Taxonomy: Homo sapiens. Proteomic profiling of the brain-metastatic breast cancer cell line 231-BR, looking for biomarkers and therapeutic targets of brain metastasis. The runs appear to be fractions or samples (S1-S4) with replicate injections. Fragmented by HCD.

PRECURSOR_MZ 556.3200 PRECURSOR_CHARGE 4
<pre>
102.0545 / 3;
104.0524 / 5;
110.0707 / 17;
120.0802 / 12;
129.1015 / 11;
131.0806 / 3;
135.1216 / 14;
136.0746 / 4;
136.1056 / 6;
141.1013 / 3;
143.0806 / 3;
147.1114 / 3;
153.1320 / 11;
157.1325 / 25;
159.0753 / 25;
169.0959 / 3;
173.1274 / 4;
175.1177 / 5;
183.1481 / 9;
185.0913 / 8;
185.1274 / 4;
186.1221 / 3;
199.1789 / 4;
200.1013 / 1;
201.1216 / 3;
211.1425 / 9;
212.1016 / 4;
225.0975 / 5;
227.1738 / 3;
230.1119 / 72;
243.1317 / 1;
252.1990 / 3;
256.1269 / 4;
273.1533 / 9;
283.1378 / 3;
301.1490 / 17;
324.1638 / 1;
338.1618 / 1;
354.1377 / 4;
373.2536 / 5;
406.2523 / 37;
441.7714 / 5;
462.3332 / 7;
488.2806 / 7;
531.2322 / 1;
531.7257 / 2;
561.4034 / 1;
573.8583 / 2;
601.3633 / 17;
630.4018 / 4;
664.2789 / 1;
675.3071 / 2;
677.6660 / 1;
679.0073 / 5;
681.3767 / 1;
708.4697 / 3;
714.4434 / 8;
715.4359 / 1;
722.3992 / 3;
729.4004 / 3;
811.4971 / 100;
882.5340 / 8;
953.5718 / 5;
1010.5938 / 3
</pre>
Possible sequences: {"QTRVNAAKNKTGAAPIIDVVR": 0.99}
Modified residues: none
Chemical formula: C95H168N32O29
Calculated mass: 2221.2655 Da
Share of listed intensity explained: 63%
Protein: Large ribosomal subunit protein uL15 (RPL27A, P46776)
Assignments: [(175.1177, "y1"), (373.2536, "y3"), (488.2806, "y4"), (601.3633, "y5"), (714.4434, "y6"), (811.4971, "y7"), (406.2523, "y7++"), (882.5340, "y8"), (441.7714, "y8++"), (953.5718, "y9"), (1010.5938, "y10"), (230.1119, "b2"), (212.1016, "b2-H2O"), (131.0806, "int TG-CO"), (141.1013, "int AP-CO"), (143.0806, "int AA"), (159.0753, "int TG"), (169.0959, "int AP"), (183.1481, "int PI-CO"), (199.1789, "int II-CO"), (200.1013, "int GAA"), (211.1425, "int PI"), (227.1738, "int II"), (301.1490, "int TGAA")]